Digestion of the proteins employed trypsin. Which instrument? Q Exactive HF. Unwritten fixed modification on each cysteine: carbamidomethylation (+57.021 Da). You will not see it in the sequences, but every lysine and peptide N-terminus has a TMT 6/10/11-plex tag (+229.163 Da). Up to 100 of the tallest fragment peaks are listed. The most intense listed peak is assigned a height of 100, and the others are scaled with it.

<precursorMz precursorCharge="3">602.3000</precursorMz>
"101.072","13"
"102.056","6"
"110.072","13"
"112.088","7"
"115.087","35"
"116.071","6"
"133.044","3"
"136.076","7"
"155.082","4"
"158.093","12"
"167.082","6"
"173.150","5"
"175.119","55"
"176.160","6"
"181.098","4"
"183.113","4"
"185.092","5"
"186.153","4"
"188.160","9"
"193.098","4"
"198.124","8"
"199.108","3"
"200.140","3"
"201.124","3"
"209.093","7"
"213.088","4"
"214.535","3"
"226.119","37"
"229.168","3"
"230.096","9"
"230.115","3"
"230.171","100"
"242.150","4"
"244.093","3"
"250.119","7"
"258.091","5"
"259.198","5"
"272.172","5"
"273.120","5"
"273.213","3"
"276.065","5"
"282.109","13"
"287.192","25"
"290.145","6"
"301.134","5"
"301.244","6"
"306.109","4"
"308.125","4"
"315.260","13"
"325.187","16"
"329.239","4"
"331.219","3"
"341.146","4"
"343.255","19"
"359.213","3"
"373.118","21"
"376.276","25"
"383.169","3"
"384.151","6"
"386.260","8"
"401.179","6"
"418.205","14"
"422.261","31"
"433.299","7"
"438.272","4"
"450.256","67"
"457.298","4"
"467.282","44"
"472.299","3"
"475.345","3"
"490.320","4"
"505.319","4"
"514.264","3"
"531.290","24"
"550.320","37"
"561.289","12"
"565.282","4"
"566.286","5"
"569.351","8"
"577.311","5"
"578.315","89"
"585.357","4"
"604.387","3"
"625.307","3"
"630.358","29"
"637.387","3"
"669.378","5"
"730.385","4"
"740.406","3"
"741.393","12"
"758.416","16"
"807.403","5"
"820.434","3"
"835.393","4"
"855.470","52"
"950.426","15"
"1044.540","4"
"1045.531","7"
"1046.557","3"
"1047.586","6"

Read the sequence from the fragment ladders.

The precursor is at m/z 602.3000, its charge is 3+, and its neutral mass is 1803.878 Da.

Series: y; read from: C-terminus; start: water plus a proton (19.018):
y1 175.119: +156.101 = R
y2 290.145: +115.026 = D
y3 418.205: +128.060 = Q
y4 531.290: +113.085 = L/I
y5 630.358: +99.068 = V
y6 758.416: +128.058 = Q
y7 855.470: +97.054 = P
Difference between MH+ and the last y ion: 949.42 = a stretch of undetermined residues

From the N-terminus, the b series, with one proton (1.007) as its origin:
b1 287.192: +286.185 = G with the terminal +229.16
b2 450.256: +163.064 = Y
b3 578.315: +128.059 = Q
b5 835.393: +257.078 = tentatively C(+57.02) + P, order unknown
b6 950.426: +115.033 = D

So far the sequence reads GYQ[gap 257.078]DPQVLQDR, with masses in place of the unread parts. Each L may be isoleucine.

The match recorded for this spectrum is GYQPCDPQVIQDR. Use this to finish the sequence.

PC[+57.0215] weighs 257.083, for the gap of 257.078.
Calculated mass 1803.878 Da; observed 1803.878 Da.

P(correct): 0.99
Identified fragments:
  175.12 y1
  290.15 y2
  418.21 y3
  531.29 y4
  630.36 y5
  758.42 y6
  855.47 y7
  287.19 b1
  450.26 b2
  578.32 b3
  835.39 b5
  950.43 b6
  158.09 y1-NH3
  273.12 y2-NH3
  401.18 y3-NH3
  514.26 y4-NH3
  740.41 y6-H2O
  741.39 y6-NH3
  561.29 b3-NH3
  259.20 a1
  422.26 a2
  550.32 a3
  807.40 a5
  185.09 internal DP-CO
  198.12 internal QP-CO
  213.09 internal DP
  226.12 internal QP
  230.10 internal PC-CO
  242.15 internal IQ
  244.09 internal QD
  258.09 internal PC
  276.07 internal CD
  325.19 internal PQV
  341.15 internal DPQ
  373.12 internal PCD
  438.27 internal PQVI
  101.07 imm. Q
  112.09 imm. R-NH3
  133.04 imm. C(cam)
  136.08 imm. Y
  230.17 cleaved tag